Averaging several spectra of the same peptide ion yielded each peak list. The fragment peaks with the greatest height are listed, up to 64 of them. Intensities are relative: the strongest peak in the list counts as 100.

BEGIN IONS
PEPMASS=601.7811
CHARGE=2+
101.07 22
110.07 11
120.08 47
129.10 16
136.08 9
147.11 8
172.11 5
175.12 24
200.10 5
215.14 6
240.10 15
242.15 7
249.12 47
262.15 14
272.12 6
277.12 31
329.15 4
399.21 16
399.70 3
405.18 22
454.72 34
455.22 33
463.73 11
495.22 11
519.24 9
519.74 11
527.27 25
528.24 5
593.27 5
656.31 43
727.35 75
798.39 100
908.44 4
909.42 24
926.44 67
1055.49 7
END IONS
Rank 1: FEQAAEQHSR
How sure: confident, 99%
Calculated monoisotopic mass: 1201.5476 Da | Bond coverage: 9 of 9 | Protein: Calcium homeostasis modulator protein 4 (CALHM4, Q5JW98) | Protein positions: 232-241 | Organism: Homo sapiens
Fragment ions: y1 (175.12), y2 (262.15), y3 (399.21), y4 (527.27), y5 (656.31), y6 (727.35), y7 (798.39), y7++ (399.70), y8 (926.44), y8++ (463.73), y9 (1055.49), y9++ (528.24), b2 (277.12), b3 (405.18), y8-H2O (908.44), y8-NH3 (909.42), y8-H2O++ (454.72), y8-NH3++ (455.22), y9-H2O++ (519.24), a2 (249.12), p-NH3++ (593.27), int. QA-CO (172.11), int. QA (200.10), int. AAE (272.12), int. EQA (329.15), imm(Q) (101.07), imm(H) (110.07), imm(F) (120.08), y9-H2O++ 13C (519.74)

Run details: The sample derives from Homo sapiens. Fragmentation | HCD.